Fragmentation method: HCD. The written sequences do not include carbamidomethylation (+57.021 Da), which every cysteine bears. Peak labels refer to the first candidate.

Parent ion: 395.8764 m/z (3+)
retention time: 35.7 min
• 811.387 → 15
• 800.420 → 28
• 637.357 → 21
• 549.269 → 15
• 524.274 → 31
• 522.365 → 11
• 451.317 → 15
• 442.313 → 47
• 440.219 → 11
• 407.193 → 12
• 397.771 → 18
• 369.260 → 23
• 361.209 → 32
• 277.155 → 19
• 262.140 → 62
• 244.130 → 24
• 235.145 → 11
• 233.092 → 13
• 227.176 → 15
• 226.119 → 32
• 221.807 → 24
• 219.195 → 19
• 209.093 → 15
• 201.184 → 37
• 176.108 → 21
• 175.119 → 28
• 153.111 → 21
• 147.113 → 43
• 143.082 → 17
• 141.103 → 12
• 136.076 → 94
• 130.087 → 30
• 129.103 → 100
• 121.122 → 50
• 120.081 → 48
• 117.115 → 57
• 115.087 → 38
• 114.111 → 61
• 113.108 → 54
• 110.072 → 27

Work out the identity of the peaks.
147.113 y1 +K
262.140 y2 +D
361.209 y3 +V
524.274 y4 +Y
637.357 y5 +L
800.420 y6 +Y
143.082 b2 +AA
549.269 b5 +DKY
129.103 y1-H2O
130.087 y1-NH3
244.130 y2-H2O
115.087 a2
407.193 internal DKY
440.219 internal YLY
136.076 Imm-Y

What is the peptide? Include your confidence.
AADKYLYVDK (prob. 0.99)